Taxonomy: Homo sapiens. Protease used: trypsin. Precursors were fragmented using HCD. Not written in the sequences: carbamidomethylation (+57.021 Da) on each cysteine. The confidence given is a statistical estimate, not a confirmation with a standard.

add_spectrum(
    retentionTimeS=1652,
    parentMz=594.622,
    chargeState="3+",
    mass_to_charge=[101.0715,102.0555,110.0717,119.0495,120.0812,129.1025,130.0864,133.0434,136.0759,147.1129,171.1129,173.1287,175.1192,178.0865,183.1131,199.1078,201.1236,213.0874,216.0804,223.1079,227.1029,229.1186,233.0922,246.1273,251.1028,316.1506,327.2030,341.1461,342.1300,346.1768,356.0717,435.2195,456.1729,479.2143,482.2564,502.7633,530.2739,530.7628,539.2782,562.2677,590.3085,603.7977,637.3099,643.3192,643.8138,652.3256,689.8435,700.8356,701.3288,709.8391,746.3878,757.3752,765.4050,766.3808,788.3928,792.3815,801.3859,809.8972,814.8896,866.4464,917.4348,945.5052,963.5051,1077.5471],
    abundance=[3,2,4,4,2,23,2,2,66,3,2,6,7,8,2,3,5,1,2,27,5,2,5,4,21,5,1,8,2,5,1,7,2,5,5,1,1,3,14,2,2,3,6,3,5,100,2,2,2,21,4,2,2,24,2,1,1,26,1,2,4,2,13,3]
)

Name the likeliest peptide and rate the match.
1) YSLDPENPTKSCKSR	confident

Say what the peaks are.
102.0555 imm E
133.0434 imm C(cam)
136.0759 imm Y
171.1129 internal-PT-CO
173.1287 internal-SL-CO
175.1192 y1
183.1131 internal-SL-H2O
199.1078 internal-PT
201.1236 internal-SL
213.0874 internal-DP
223.1079 a2
227.1029 internal-PE
229.1186 internal-LD
233.0922 b2-H2O
251.1028 b2
316.1506 internal-SLD
327.2030 internal-PTK
341.1461 internal-PEN
342.1300 internal-DPE
346.1768 b3-H2O
456.1729 internal-DPEN
479.2143 b4
482.2564 y8^2+
530.2739 y9-H2O^2+
530.7628 y9-NH3^2+
539.2782 y9^2+
603.7977 y10^2+
637.3099 y5
643.3192 y11-H2O^2+
643.8138 y11-NH3^2+
652.3256 y11^2+
700.8356 y12-H2O^2+
701.3288 y12-NH3^2+
709.8391 y12^2+
757.3752 y13-H2O^2+
765.4050 y6
766.3808 y13^2+
801.3859 y14-NH3^2+
809.8972 y14^2+
866.4464 y7
963.5051 y8
1077.5471 y9

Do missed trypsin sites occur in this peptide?
The chain stayed uncut after K10 and K13, which makes 2.

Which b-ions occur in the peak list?
b2 and b4.

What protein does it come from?
Large ribosomal subunit protein uL22 (RPL17, P18621), residues 4 to 18.

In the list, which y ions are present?
y1, y5, y6, y7, y8, y9, y10, y11, y12, y13 and y14.